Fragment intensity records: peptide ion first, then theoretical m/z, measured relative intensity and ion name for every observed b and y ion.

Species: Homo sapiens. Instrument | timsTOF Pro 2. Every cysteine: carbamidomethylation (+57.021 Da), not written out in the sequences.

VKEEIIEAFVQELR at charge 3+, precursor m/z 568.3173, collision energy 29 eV
357.213   59 b3,
417.246   27 y3,
456.755   5 b8^2,
486.256   27 b4,
530.290   24 b9^2,
545.304   63 y4,
599.340   58 b5,
644.373   100 y5,
712.424   24 b6,
791.441   49 y6,
841.467   48 b7,
862.478   40 y7,
912.504   27 b8,
991.521   11 y8,
1059.572   30 b9

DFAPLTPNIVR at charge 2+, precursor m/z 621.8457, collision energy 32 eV
263.103   34 b2,
334.140   37 b3,
501.314   34 y4,
598.367   67 y5,
699.415   100 y6,
742.377   26 b7,
812.499   25 y7,
909.552   47 y8,
980.589   25 y9

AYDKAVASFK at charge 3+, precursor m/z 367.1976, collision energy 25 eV
381.213   63 y3,
452.250   51 y4,
478.230   54 b4,
549.267   62 b5,
551.319   100 y5,
622.356   36 y6,
719.372   54 b7

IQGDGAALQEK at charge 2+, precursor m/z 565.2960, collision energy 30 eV
414.198   29 b4,
517.298   51 y4,
588.335   32 y5,
613.294   39 b7,
659.372   13 y6,
716.394   38 y7,
831.421   100 y8,
888.442   75 y9,
1016.501   23 y10

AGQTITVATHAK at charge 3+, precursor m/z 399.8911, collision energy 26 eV
355.209   100 y3,
358.172   56 b4,
456.257   88 y4,
527.294   93 y5,
626.362   36 y6,
727.410   82 y7,
840.494   51 y8

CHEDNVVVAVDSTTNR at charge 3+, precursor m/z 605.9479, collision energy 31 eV
396.696   18 y7^2,
427.677   61 b7^2,
491.257   33 y4,
542.166   27 b4,
562.264   32 b10^2,
578.289   47 y5,
656.209   41 b5,
663.293   28 b12^2,
693.316   90 y6,
755.278   100 b6,
764.341   26 b14^2,
792.385   38 y7,
821.362   44 b15^2,
854.346   40 b7,
863.422   73 y8,
953.415   22 b8,
962.490   17 y9,
1024.452   48 b9,
1061.559   47 y10,
1123.520   26 b10

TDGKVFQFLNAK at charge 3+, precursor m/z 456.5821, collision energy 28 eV
332.193   52 y3,
402.198   45 b4,
445.277   97 y4,
501.267   63 b5,
547.821   100 y9^2,
592.345   53 y5,
648.335   52 b6,
720.404   71 y6,
867.472   62 y7,
923.462   49 b8,
1036.546   12 b9

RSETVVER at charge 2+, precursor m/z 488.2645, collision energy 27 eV
373.183   70 b3,
502.298   86 y4,
573.299   11 b5,
603.346   75 y5,
672.367   73 b6,
732.389   11 y6,
801.410   95 b7,
819.421   100 y7

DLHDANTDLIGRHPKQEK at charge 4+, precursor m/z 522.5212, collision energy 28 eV
315.184   100 y5^2,
333.646   16 b6^2,
366.177   38 b3,
481.204   34 b4,
490.275   68 y8^2,
498.225   44 b9^2,
532.309   57 y4,
546.817   96 y9^2,
552.241   44 b5,
603.359   89 y10^2,
629.362   40 y5,
660.873   70 y11^2,
661.328   41 b12^2,
666.284   96 b6,
711.397   62 y12^2,
766.421   6 y6,
767.332   22 b7,
768.418   79 y13^2,
882.359   45 b8,
979.543   31 y8,
995.443   19 b9,
1092.627   32 y9

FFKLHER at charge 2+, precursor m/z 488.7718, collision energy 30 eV
295.144   10 b2,
304.162   15 y2,
441.220   42 y3,
536.323   14 b4,
554.305   100 y4,
673.382   3 b5,
682.399   93 y5,
829.468   20 y6